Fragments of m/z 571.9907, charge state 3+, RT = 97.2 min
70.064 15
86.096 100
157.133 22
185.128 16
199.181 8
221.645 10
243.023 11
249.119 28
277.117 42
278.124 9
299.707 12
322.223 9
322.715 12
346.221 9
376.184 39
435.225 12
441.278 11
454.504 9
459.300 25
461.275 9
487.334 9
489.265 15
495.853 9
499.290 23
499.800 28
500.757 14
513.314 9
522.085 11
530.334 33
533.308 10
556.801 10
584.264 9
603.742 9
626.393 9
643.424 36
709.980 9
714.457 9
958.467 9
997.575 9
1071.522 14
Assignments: immonium P at 70.064, immonium L/I at 86.096, int AL-CO at 157.133, int AL at 185.128, y3-NH3++ at 221.645, a2+ at 249.119, b2+ at 277.117, y2+ at 346.221, b3+ at 376.184, y3+ at 459.300, a4+ at 461.275, b4+ at 489.265, y9++ at 499.290, y4-NH3+ at 513.314, y4+ at 530.334, y10++ at 556.801, y5-NH3+ at 626.393, y5+ at 643.424, y6+ at 714.457, y9+ at 997.575, b10+ at 1071.522
Candidate peptides:
  FEVLIDPDAALALK(carb)R (0.90)
Modified residues: carbamylation on K14; Chemical formula: C78H128N20O23; Theoretical neutral mass: 1712.9461 Da; Intensity explained: 70%; Source protein: RNA-associated protein (HFX_1422, I3R4H2); Taxon: Haloferax mediterranei

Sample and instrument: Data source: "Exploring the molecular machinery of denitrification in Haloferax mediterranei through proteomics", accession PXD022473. Sample species: Haloferax mediterranei ATCC 33500. The protease here was trypsin. Frag. method: CID.